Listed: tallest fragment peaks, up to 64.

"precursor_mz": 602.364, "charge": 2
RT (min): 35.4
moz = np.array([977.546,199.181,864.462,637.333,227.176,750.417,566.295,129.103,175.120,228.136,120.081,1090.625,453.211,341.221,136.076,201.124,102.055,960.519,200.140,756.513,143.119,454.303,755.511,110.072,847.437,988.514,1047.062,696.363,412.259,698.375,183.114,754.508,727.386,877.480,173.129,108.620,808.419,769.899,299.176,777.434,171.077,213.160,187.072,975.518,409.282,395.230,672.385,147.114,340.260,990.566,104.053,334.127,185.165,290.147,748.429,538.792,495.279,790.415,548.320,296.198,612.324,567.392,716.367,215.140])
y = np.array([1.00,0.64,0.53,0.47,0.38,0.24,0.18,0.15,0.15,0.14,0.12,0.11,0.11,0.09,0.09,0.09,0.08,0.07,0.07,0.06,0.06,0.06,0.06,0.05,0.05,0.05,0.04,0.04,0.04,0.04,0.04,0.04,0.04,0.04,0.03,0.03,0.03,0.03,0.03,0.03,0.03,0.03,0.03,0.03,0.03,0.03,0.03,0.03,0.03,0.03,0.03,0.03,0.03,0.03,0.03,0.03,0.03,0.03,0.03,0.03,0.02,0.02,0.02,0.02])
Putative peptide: IILNLALYDR (99%)
Modified residues: none; Formula: C56H94N14O15; Monoisotopic mass: 1202.7023 Da; Matched intensity: 72%; Bond coverage: 9 of 9; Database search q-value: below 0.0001; Protein: Uncharacterized protein (DVU_3250, Q726B5); Protein positions: 63-72; Taxon: Nitratidesulfovibrio vulgaris; Precursor neutral mass: 1202.713 Da; Stretches of unproven order: none
Annotated peaks:
mz,ion
175.12,y1
290.15,y2
453.21,y3
566.30,y4
637.33,y5
750.42,y6
864.46,y7
977.55,y8
1090.63,y9
227.18,b2
340.26,b3
454.30,b4
567.39,b5
847.44,y7-17
960.52,y8-17
199.18,a2
200.14,int. LN-28
228.14,int. LN
341.22,int. ILN
412.26,int. LNLA
136.08,immonium Y

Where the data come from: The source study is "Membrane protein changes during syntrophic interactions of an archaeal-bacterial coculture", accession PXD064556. The study covers Nitratidesulfovibrio vulgaris str. Hildenborough and Methanococcus maripaludis S2. The sample was digested using trypsin. Spectra were acquired by HCD fragmentation; the instrument was Orbitrap Exploris 480.